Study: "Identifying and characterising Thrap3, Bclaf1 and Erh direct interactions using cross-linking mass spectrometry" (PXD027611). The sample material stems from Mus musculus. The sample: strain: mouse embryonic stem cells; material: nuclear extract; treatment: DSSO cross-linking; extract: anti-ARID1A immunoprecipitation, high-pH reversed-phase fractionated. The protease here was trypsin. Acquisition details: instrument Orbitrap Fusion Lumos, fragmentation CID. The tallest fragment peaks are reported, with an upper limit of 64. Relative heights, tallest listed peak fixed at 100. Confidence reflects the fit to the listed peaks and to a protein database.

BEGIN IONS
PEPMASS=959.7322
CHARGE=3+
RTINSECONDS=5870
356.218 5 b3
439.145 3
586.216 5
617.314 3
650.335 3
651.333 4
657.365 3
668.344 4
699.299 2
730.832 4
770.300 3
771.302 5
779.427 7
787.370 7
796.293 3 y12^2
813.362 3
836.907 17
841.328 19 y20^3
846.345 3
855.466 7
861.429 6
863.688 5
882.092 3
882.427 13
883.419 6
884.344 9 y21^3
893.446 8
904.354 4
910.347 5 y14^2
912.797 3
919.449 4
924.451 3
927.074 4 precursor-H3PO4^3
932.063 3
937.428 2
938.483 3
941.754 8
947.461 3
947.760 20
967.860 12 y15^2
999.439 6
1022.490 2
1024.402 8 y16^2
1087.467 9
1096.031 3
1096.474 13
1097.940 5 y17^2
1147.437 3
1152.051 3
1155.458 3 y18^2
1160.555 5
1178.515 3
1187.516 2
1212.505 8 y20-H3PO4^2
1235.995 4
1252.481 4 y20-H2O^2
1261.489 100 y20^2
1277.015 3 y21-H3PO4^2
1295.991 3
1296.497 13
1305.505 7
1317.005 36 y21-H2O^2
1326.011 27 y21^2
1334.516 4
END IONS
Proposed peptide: IIEPDDFLDDLDDEDYEEDT[+79.9663]PKR
Match probability: 0.70
Also possible: IIEPDDFLDDLDDEDY[+79.9663]EEDTPKR, probability 0.10